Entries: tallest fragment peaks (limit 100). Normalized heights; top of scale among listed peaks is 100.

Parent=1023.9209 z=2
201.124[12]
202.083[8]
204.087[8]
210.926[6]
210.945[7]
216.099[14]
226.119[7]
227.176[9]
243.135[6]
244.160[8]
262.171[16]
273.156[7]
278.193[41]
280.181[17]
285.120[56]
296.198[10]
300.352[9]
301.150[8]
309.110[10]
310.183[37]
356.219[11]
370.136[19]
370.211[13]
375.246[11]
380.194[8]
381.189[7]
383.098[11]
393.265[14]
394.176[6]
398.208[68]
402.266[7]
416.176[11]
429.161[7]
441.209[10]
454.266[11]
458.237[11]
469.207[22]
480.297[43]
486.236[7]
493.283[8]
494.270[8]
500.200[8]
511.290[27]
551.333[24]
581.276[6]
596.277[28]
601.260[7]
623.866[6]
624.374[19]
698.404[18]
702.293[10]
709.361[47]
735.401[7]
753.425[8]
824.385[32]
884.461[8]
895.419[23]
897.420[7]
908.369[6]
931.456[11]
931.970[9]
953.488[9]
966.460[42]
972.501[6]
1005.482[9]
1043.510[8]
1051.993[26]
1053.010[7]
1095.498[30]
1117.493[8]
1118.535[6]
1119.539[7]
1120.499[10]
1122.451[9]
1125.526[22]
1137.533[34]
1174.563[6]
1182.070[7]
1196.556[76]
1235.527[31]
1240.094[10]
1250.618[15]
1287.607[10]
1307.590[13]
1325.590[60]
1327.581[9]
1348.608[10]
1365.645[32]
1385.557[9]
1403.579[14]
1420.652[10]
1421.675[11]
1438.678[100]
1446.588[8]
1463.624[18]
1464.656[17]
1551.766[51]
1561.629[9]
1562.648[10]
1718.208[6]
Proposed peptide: ANSGGVDLDS[+79.9663]S[+79.9663]GEFASIEK[+4.0251]
Assignment confidence: 99%
PTMs: phosphorylation on S10, phosphorylation on S11 and a SILAC label on K19; Elemental formula: C78H121[2H]4N21O39P2; Calculated mass: 2045.8170 Da; Explained intensity: 18%; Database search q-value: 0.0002; Taxon: Homo sapiens; Precursor neutral mass: 2045.827 Da; Stretches of unproven order: A1-V6, L8-S11, G12-E13, E18-K19
Peak assignments: 280.181 (y2); 393.265 (y3); 480.297 (y4); 551.333 (y5); 698.404 (y6); 884.461 (y8); 1446.588 (y12); 1561.629 (y13); 486.236 (b6); 601.260 (b7); 262.171 (y2-H2O); 953.488 (y9-H3PO4); 1120.499 (y10-H3PO4); 1235.527 (y11-H3PO4); 1348.608 (y12-H3PO4); 1463.624 (y13-H3PO4); 370.136 (b5-NH3); 469.207 (b6-NH3); 458.237 (a6)

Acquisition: Origin (species): Homo sapiens. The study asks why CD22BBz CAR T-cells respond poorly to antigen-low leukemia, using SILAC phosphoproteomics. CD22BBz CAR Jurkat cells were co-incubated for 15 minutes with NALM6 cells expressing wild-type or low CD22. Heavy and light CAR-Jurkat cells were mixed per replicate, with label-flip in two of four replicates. Experimental condition: strain: Jurkat (CD22BBz CAR clone) co-incubated with NALM6; material: cells; time: 15 min co-incubation; extract: phosphopeptides (TiO2 and Fe-NTA enrichment); fraction: high pH fraction 11. The peptides result from digestion with trypsin. Acquisition details: instrument Q Exactive HF-X, fragmentation HCD.